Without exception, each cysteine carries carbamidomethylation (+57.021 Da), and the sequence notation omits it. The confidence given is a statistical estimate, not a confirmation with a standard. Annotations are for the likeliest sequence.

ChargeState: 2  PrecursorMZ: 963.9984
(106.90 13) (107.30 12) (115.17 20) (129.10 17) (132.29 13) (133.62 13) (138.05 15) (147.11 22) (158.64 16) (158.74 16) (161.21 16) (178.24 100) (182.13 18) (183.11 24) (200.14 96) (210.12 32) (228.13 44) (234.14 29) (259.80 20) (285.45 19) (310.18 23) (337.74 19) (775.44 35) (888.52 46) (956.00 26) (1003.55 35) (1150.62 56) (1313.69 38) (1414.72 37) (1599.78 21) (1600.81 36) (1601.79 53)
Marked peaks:
ion	m/z
a2	200.14
y10	1150.62
y8	888.52
b2	228.13
y11	1313.69
y12	1414.72
y14	1600.81
y9	1003.55
y7	775.44
b2-H2O	210.12
y2	234.14
b3-NH3	310.18
y1	147.11
y1-H2O	129.10
Candidate: QVVGETYFDLSGRQLSK - 99%
Modifications: none | Formula: C85H135N23O28 | Calculated mass: 1925.9847 Da | Mass error: -1.3 ppm | Share of listed intensity explained: 56%

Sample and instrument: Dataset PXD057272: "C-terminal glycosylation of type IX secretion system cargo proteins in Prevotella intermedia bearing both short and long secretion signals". In terms of species, the sample is from Prevotella intermedia ATCC 25611 = DSM 20706. Sample details: strain: ATCC 25611; medium: brain-heart infusion and tryptic soy broth with hemin, vitamin K and cysteine; time: 24 h growth. The digestion used trypsin. Acquisition was done on Orbitrap Fusion Lumos.